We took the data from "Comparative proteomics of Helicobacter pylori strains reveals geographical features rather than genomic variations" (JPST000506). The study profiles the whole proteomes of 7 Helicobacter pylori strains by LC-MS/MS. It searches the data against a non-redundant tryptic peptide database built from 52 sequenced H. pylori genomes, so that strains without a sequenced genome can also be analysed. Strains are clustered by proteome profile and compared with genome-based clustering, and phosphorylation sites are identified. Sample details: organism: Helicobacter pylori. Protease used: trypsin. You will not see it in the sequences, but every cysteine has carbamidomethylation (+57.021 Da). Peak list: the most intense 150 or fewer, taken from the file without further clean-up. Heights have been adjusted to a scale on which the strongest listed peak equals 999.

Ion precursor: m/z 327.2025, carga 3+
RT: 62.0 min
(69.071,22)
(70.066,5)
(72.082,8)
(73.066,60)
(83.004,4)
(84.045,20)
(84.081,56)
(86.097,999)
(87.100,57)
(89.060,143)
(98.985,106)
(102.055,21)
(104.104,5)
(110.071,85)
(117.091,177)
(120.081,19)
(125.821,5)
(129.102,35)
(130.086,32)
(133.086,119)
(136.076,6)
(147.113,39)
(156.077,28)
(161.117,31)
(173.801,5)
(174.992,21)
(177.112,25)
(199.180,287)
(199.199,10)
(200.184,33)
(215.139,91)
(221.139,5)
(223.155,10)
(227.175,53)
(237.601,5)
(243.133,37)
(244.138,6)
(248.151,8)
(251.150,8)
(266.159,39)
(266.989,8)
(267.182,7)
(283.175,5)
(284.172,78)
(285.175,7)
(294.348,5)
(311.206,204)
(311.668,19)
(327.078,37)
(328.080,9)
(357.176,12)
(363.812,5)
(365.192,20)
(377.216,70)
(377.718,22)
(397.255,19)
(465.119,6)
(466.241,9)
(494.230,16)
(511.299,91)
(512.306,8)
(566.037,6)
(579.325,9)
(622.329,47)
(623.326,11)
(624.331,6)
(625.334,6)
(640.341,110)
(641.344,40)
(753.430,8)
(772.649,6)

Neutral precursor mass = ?
In daltons, 978.586, from (m/z − 1.00728) × 3.

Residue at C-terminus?
Lysine, symbol K.

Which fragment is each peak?
86.097: immonium L/I
199.180: a2
640.341: y5
511.299: y4
215.139: LE-CO internal
110.071: immonium H
284.172: y2
377.216: y6^2
87.100: immonium L/I iso1
84.081: immonium K-NH3
227.175: b2
622.329: y5-H2O
641.344: y5 iso1
266.159: y2-H2O
147.113: y1
243.133: LE internal
129.102: y1-H2O
200.184: a2 iso1
130.086: y1-NH3
377.718: y6^2 iso1
102.055: immonium E
84.045: immonium E-H2O
365.192: NLH internal
311.668: y5-H2O^2
397.255: y3
357.176: LEN internal
623.326: y5-H2O iso1
223.155: LH-CO internal
753.430: y6
512.306: y4 iso1
251.150: LH internal
285.175: y2 iso1
244.138: LE internal iso1
624.331: y5-H2O iso2

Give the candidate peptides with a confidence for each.
1. LILENLHK (prob. 99%)